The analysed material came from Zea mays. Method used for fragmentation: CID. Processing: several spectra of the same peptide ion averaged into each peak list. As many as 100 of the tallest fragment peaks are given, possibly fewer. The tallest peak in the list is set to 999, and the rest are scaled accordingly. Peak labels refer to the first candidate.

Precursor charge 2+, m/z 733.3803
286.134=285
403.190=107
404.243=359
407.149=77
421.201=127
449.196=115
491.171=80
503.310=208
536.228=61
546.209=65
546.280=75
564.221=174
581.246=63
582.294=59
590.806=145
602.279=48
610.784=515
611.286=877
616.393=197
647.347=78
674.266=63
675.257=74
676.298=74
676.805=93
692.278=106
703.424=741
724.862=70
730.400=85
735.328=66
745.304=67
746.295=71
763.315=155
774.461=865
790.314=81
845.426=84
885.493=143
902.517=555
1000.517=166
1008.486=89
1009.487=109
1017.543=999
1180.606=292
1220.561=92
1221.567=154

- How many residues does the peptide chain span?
  Number of residues: 14.

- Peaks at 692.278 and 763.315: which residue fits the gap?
  The match is alanine (A): gap 71.037, residue mass 71.037.

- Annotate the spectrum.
  b(3) (286.134), y(4) (404.243), YDQ internal (407.149), a(4) (421.201), b(4) (449.196), y(5) (503.310), a(5) (536.228), b(5)-H2O (546.209), b(5) (564.221), y(11)-NH3^2+ (582.294), y(11)^2+ (590.806), y(6) (616.393), y(12)^2+ (647.347), b(6)-H2O (674.266), b(6)-NH3 (675.257), b(6) (692.278), y(7) (703.424), parent-NH3^2+ (724.862), a(7) (735.328), b(7)-H2O (745.304), b(7)-NH3 (746.295), b(7) (763.315), y(8) (774.461), y(9)-NH3 (885.493), y(9) (902.517), y(10)-NH3 (1000.517), y(10) (1017.543), y(11) (1180.606), b(12) (1220.561)

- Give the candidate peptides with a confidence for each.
  GDLYDQASLVSAVK [high]

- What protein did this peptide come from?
  Isoflavone reductase homolog IRL (IRL, P52580), residues 63 to 76.

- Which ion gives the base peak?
  m/z: 1017.543 | Ion: y(10) | Description: the last 10 residues (DQASLVSAVK), charge 1+